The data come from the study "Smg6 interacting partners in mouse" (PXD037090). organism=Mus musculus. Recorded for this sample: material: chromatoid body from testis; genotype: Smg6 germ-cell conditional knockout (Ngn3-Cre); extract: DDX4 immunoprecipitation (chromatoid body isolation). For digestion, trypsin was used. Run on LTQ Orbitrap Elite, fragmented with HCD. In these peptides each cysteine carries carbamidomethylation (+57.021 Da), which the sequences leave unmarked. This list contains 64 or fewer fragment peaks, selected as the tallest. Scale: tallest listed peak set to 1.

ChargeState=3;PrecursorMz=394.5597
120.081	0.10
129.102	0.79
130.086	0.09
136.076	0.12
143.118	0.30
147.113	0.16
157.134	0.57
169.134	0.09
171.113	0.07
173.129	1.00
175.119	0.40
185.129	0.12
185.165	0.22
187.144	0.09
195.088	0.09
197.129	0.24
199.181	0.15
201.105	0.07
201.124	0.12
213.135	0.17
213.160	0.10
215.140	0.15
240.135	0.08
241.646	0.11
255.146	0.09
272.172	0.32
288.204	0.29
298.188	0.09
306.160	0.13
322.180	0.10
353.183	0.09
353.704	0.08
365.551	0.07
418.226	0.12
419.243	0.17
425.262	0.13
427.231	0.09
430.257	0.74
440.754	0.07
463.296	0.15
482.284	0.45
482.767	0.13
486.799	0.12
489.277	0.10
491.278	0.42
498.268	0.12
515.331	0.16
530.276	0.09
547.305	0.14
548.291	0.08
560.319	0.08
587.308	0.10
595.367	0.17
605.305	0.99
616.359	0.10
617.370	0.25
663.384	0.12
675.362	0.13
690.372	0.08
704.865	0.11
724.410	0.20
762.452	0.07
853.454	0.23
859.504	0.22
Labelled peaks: 175.119 y1; 288.204 y2; 425.262 y3; 213.135 y3^2; 482.284 y4; 241.646 y4^2; 595.367 y5; 298.188 y5^2; 724.410 y6; 853.454 y7; 427.231 y7^2; 491.278 y8^2; 365.551 y9^3; 201.124 b2; 587.308 b5; 353.704 y6-H2O^2; 418.226 y7-H2O^2; 482.767 y8-NH3^2; 173.129 a2
Match: SLKEELGHLR 99%
Chemical formula: C51H88N16O16
Precursor mass error: +0.7 ppm
Share of listed intensity explained: 34%
Protein: Centrosomal protein CCDC61 (Ccdc61, Q3UJV1)
Protein's organism: Mus musculus
Measured neutral mass: 1180.657 Da
Residues the ladder does not order: none